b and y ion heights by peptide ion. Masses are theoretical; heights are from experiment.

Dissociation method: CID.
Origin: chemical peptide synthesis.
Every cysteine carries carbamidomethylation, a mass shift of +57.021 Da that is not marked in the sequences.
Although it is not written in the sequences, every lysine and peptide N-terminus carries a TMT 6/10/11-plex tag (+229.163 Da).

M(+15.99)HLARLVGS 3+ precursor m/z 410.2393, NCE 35
163.071 10 y2
257.636 40 b2^2
301.685 2 y6^2
314.178 37 b3^2
349.696 15 b4^2
358.227 28 y7^2
375.224 25 y4
377.206 7 b1
426.756 2 y8^2
427.747 9 b5^2
484.289 20 b6^2
514.265 81 b2
531.325 13 y5
533.823 75 b7^2
562.334 44 b8^2
602.362 100 y6
698.386 1 b4
715.446 20 y7

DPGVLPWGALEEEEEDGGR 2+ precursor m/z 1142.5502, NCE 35
345.197 32 b1
404.189 2 y4
442.250 1 b2
499.271 14 b3
525.205 2 y9^2
533.231 6 y5
598.340 42 b4
662.274 11 y6
711.424 51 b5
787.342 14 y14^2
791.317 8 y7
808.477 5 b6
843.884 4 y15^2
920.359 14 y8
970.455 18 y18^2
994.556 7 b7
1049.402 8 y9
1051.577 3 b8
1122.615 4 b9
1162.486 9 y10
1233.523 5 y11
1235.699 8 b10
1290.544 24 y12
1364.741 9 b11
1476.624 7 y13
1493.784 6 b12
1573.677 100 y14
1622.826 5 b13
1686.761 25 y15
1751.869 1 b14
1785.829 2 y16
1842.850 2 y17
1880.911 2 b15
1939.903 71 y18
1995.938 20 b16

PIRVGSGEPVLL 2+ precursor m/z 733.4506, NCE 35
245.186 3 y2
440.307 2 b2
441.307 4 y4
448.779 3 b7^2
513.801 34 y10^2
561.827 35 b9^2
596.408 3 b3
611.361 86 b10^2
667.903 100 b11^2
695.477 2 b4
752.498 1 b5
839.530 1 b6
896.552 2 b7
1025.594 22 b8
1026.594 16 y10
1139.678 1 y11
1221.715 11 b10

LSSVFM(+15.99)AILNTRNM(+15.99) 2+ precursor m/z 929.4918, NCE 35
343.254 33 b1
430.286 33 b2
436.197 8 y3
517.318 42 b3
537.245 17 y4
616.387 75 b4
651.288 42 y5
758.368 50 y13^2
763.455 67 b5
764.372 100 y6
789.947 42 b12^2
846.969 83 b13^2
877.456 33 y7
910.491 33 b6
948.493 33 y8
981.528 42 b7
1094.612 75 b8
1095.529 50 y9
1207.696 58 b9
1242.597 42 y10
1321.739 25 b10
1341.665 8 y11
1422.786 8 b11
1428.697 17 y12
1515.729 33 y13

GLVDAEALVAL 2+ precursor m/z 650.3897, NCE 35
614.371 75 b4
885.488 50 b7
998.572 100 b8
1097.640 25 b9

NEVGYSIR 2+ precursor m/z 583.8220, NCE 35
175.119 23 y1
288.203 9 y2
298.164 6 y5^2
344.213 29 b1
375.235 9 y3
473.256 100 b2
538.298 17 y4
572.324 40 b3
595.320 26 y5
629.346 49 b4
694.388 94 y6
792.409 60 b5
823.431 34 y7
879.441 80 b6
992.525 40 b7

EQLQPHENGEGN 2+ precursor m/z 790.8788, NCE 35
359.213 5 b1
376.146 2 y4
427.175 2 y8^2
481.766 9 b6^2
487.271 6 b2
490.189 4 y5
491.205 2 y9^2
546.288 14 b7^2
600.355 11 b3
603.309 26 b8^2
619.232 5 y6
631.820 10 b9^2
696.341 56 b10^2
724.852 40 b11^2
728.414 100 b4
756.291 12 y7
825.467 3 b5
853.344 41 y8
962.526 17 b6
981.402 3 y9
1091.568 14 b7
1094.486 2 y10
1205.611 3 b8

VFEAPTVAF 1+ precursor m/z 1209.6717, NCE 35
476.307 10 b2
534.292 4 y5
605.329 51 y6
676.387 77 b4
773.440 4 b5
874.487 24 b6
881.440 13 y8
973.556 76 b7
1044.593 100 b8

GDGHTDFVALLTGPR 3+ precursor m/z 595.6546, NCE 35
272.172 3 y2
298.653 7 b4^2
329.193 27 y3
349.177 11 b5^2
364.227 1 y7^2
402.219 18 b2
406.690 43 b6^2
430.241 36 y4
459.240 5 b3
480.225 57 b7^2
529.759 65 b8^2
543.325 38 y5
544.809 10 y10^2
565.277 100 b9^2
621.819 49 b10^2
656.409 31 y6
663.862 2 y12^2
678.361 24 b11^2
692.373 13 y13^2
727.446 71 y7
728.885 42 b12^2
812.374 3 b6
826.515 24 y8
973.583 14 y9
1058.510 1 b8
1088.610 7 y10
1189.658 3 y11

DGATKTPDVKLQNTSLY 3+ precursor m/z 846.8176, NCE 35
466.284 5 b5^2
473.256 7 b3
516.808 10 b6^2
574.303 12 b4
597.288 3 y5
622.848 100 b8^2
672.382 7 b9^2
705.396 40 y10^2
725.346 10 y6
753.922 2 y11^2
851.011 28 b10^2
907.553 18 b11^2
931.561 5 b5
971.582 35 b12^2
983.075 8 y13^2
1028.604 10 b13^2
1032.609 10 b6
1033.599 12 y14^2
1069.117 5 y15^2
1079.128 7 b14^2
1097.628 33 y16^2
1122.644 5 b15^2
1179.186 2 b16^2
1195.688 12 y8
1244.689 12 b8
1294.757 58 y9
1343.757 3 b9
1409.784 2 y10
1506.837 17 y11
1607.884 5 y12